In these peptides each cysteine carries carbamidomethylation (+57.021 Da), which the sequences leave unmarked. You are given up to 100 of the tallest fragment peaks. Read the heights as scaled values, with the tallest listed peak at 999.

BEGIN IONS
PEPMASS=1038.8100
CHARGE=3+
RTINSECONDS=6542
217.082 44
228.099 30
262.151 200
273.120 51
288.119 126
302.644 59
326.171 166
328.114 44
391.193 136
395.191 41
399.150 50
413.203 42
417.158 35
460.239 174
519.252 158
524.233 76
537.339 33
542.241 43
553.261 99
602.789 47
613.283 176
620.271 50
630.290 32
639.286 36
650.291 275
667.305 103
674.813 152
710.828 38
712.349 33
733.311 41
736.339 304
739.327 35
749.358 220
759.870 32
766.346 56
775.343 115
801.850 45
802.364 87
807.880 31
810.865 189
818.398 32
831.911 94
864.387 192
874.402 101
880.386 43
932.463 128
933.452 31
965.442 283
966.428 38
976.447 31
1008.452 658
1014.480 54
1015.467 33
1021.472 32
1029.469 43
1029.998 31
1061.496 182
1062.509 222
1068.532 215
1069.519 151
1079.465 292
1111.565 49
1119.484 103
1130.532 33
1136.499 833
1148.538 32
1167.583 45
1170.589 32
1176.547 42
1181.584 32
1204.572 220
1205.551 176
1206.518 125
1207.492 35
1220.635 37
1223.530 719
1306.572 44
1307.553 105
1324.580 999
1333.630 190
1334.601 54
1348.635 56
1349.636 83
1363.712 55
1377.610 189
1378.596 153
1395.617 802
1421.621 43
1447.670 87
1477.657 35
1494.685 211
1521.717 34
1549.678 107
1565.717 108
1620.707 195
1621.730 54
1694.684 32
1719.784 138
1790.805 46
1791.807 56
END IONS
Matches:
1. SANPPHEFQPVESEAVATSGNTDVMQESR, probability 0.99
Modifications: none
Error: +2.7 ppm
Intensity explained: 74%
Cleavages seen: 22 of 28
Protein match: Microtubule-actin cross-linking factor 1, isoforms 6/7 (MACF1, O94854)
Organism: Homo sapiens
Residues whose order the peaks leave open: S1-N3, P4-H6, E7-F8, S28-R29
Identified fragments:
217.082 internal ES
262.151 y2
273.120 b3
288.119 internal SEA
302.644 b6++
326.171 internal PVE
391.193 y3
413.203 internal PVES
417.158 internal ESEA
519.252 y4
542.241 internal PVESE
553.261 b10++
602.789 b11++
613.283 internal PVESEA
639.286 internal PHEFQ
650.291 y5
667.305 b12++
710.828 b13++
736.339 internal PPHEFQ
739.327 y14-NH3++
749.358 y6
766.346 b14-H2O++
775.343 b14++
801.850 b15-H2O++
802.364 b15-NH3++
810.865 b15++
864.387 y7
880.386 b8
965.442 y8
1008.452 b9
1079.465 y9
1119.484 y10-NH3
1136.499 y10
1204.572 b11
1206.518 y11-NH3
1223.530 y11
1306.572 y12-H2O
1307.553 y12-NH3
1324.580 y12
1333.630 b12
1377.610 y13-H2O
1378.596 y13-NH3
1395.617 y13
1477.657 y14-NH3
1494.685 y14
1549.678 b14
1565.717 y15
1620.707 b15
1719.784 b16

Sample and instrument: Biological source: Homo sapiens. Experimental condition: strain: OVISE; material: cultured cells; genotype: ARID1A mutant with tet-inducible wild-type ARID1A; treatment: vehicle (DMSO); time: 96 h; medium: RPMI 1640 with 10% fetal calf serum. Fragmentation by HCD.